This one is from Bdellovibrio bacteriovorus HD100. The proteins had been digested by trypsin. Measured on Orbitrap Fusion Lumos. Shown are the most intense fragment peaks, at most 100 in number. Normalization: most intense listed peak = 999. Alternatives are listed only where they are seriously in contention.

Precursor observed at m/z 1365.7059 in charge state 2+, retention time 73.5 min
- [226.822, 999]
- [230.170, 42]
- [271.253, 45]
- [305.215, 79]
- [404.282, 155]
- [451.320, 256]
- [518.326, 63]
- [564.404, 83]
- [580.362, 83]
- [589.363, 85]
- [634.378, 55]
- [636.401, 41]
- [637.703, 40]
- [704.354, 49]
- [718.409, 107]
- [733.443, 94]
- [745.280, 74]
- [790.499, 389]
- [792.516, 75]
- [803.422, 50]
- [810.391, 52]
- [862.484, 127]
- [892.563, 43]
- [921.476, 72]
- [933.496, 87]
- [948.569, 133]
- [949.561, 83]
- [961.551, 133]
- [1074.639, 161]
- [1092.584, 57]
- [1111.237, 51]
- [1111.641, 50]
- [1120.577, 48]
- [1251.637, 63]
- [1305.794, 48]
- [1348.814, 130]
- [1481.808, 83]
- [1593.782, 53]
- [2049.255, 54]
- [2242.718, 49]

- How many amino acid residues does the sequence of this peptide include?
  19 residues in total.

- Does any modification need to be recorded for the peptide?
  Yes: a TMTpro tag on the N-terminus and a TMTpro tag on K19.

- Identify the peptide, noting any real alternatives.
  1) [TMTpro]-VNAENTWMSGPQYGTPIEK[TMTpro]: 99%

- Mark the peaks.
    451.320 y1
  580.362 y2
  790.499 y4
  948.569 y6
  1111.641 y7
  404.282 b1
  518.326 b2
  589.363 b3
  718.409 b4
  933.496 b6
  305.215 whole tag